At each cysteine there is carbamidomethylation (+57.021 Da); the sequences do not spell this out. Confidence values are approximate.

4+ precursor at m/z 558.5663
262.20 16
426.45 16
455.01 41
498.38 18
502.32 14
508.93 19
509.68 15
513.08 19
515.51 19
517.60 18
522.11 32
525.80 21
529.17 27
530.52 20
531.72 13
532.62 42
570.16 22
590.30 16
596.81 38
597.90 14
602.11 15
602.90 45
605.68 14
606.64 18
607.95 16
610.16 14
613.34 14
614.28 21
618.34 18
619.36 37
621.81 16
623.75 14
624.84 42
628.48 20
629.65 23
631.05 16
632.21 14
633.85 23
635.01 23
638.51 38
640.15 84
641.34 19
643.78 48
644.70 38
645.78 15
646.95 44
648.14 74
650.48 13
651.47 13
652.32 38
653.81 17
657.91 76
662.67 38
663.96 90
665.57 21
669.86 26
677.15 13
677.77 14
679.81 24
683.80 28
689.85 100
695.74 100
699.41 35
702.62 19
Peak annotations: 498.38 [y4], 638.51 [y11^2+], 702.62 [y12^2+], 695.74 [y18^3+], 262.20 [b2], 662.67 [b11^2+], 646.95 [b17^3+]
Peptide: FNVLRVVKHTEGPKQFGKF
How sure: almost certain
Chemical formula: C105H163N29O25
Precursor error: -0.6 ppm
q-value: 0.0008
Source protein: Small ribosomal subunit protein uS17A (rps1101, P0CT73)
Taxon: Schizosaccharomyces pombe
Precursor neutral mass: 2230.236 Da
Stretches of unproven order: V3-V7, H9-E11, G12-Q15, F16-G17, K18-F19

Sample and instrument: The sample comes from Schizosaccharomyces pombe OY26. Recorded for this sample: strain: oy26; material: whole cell lysate; extract: in-gel digest with AspN. The digesting enzyme was Asp-N. Mass spectrometer LTQ Orbitrap Elite, fragmentation CID. MS2 resolution: low (0.5 m/z tolerance).